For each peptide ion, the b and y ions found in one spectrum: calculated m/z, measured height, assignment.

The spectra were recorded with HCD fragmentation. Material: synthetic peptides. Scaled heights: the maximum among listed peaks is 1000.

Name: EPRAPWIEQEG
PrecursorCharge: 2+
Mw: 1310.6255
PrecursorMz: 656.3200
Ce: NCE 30
mz: [1107.558, 1085.537, 979.500, 858.399, 850.457, 737.373, 618.804, 575.267, 554.283, 551.294, 490.253, 462.183, 454.241, 425.732, 383.204, 369.190, 333.140, 205.082]
rel: [280, 20, 710, 30, 1000, 450, 90, 30, 120, 20, 160, 70, 140, 100, 70, 30, 260, 210]
ion: ["b9", "y9", "b8", "y7", "b7", "b6", "b10^2", "y5", "b9^2", "b5", "b8^2", "y4", "b4", "b7^2", "b3", "b6^2", "y3", "y2"]

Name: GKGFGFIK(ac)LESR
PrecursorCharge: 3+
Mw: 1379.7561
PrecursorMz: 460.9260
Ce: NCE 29
mz: [991.557, 877.493, 787.467, 707.388, 674.383, 662.375, 594.303, 504.278, 447.235, 439.250, 394.237, 391.194, 390.214, 337.695, 262.151, 252.642, 186.124, 175.119]
rel: [20, 70, 90, 180, 710, 20, 360, 1000, 40, 20, 70, 470, 40, 170, 340, 50, 50, 70]
ion: ["y8", "b8", "y6", "b7", "y5", "y11^2", "b6", "y4", "b5", "b8^2", "y6^2", "y3", "b4", "y5^2", "y2", "y4^2", "b2", "y1"]

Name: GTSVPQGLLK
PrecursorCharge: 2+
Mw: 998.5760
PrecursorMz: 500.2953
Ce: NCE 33
mz: [841.514, 754.482, 655.414, 558.361, 430.302, 373.281, 328.211, 260.197, 246.108, 159.076, 147.113]
rel: [100, 50, 1000, 30, 100, 10, 190, 30, 30, 80, 50]
ion: ["y8", "y7", "y6", "y5", "y4", "y3", "y6^2", "y2", "b3", "b2", "y1"]

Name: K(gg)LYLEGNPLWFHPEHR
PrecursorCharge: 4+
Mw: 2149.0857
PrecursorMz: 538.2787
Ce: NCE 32
mz: [1008.480, 932.484, 822.401, 818.441, 761.419, 695.344, 675.332, 666.833, 632.377, 609.812, 561.286, 538.273, 519.293, 504.744, 441.220, 411.704, 406.877, 356.229, 338.170, 312.178, 269.640, 175.119]
rel: [160, 90, 250, 140, 170, 70, 300, 30, 200, 680, 250, 1000, 370, 440, 50, 80, 340, 110, 140, 90, 120, 220]
ion: ["y7", "b7", "y6", "b6", "b5", "y11^2", "y5", "y10^2", "b4", "y9^2", "y8^2", "y4", "b3", "y7^2", "y3", "y6^2", "y9^3", "b2", "y5^2", "y2", "y4^2", "y1"]

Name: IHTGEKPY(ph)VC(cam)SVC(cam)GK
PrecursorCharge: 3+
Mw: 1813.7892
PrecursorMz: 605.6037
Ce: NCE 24
mz: [1149.447, 851.360, 806.338, 782.830, 732.307, 710.296, 666.357, 639.275, 575.227, 553.258, 550.265, 538.262, 503.723, 364.165, 352.198, 251.150, 204.134, 147.113]
rel: [40, 40, 10, 1000, 130, 30, 30, 40, 160, 40, 20, 10, 20, 20, 50, 300, 20, 10]
ion: ["y9", "y14^2", "b13^2", "y13^2", "y12^2", "y6", "b6", "y10^2", "y9^2", "b9^2", "y5", "b5", "b8^2", "y3", "b3", "b2", "y2", "y1"]

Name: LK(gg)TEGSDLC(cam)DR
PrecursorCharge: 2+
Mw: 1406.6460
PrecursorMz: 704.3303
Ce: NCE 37
mz: [1294.569, 1052.431, 951.384, 822.341, 765.320, 678.288, 647.788, 563.261, 457.277, 450.177, 356.229, 290.146, 175.119]
rel: [30, 1000, 300, 350, 60, 40, 20, 330, 40, 50, 60, 20, 230]
ion: ["y10", "y9", "y8", "y7", "y6", "y5", "y10^2", "y4", "b3", "y3", "b2", "y2", "y1"]